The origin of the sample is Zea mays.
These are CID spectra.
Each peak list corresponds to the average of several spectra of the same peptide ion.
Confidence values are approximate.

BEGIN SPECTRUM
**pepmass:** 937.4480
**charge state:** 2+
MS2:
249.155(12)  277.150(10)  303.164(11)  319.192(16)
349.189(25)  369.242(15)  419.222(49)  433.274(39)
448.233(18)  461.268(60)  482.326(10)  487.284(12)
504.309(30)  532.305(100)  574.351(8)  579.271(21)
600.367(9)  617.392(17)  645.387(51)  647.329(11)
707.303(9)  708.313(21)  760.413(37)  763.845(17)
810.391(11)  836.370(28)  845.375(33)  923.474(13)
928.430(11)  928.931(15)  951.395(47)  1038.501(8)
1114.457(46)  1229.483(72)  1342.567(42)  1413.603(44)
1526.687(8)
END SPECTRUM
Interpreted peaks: 319.19 is y3 | 448.23 is y4 | 579.27 is y5 | 708.31 is y6 | 836.37 is y7 | 951.40 is y8 | 1114.46 is y9 | 1229.48 is y10 | 1342.57 is y11 | 1413.60 is y12 | 707.30 is y12 2+ | 1526.69 is y13 | 763.85 is y13 2+ | 845.38 is y14 2+ | 461.27 is b4 | 532.31 is b5 | 645.39 is b6 | 760.41 is b7 | 923.47 is b8 | 1038.50 is b9 | 433.27 is a4 | 504.31 is a5 | 617.39 is a6 | 928.43 is precursor-H2O 2+ | 249.16 is int(YI-CO) | 277.15 is int(YI) | 419.22 is int(AYIA) | 928.93 is precursor-H2O 2+ M+1
Proposed sequence: LAYIALDYDQEMETAK
Probability correct: 99%
Theoretical neutral mass: 1872.8815 Da; Matched intensity: 89%; Cleavages seen: 12 of 15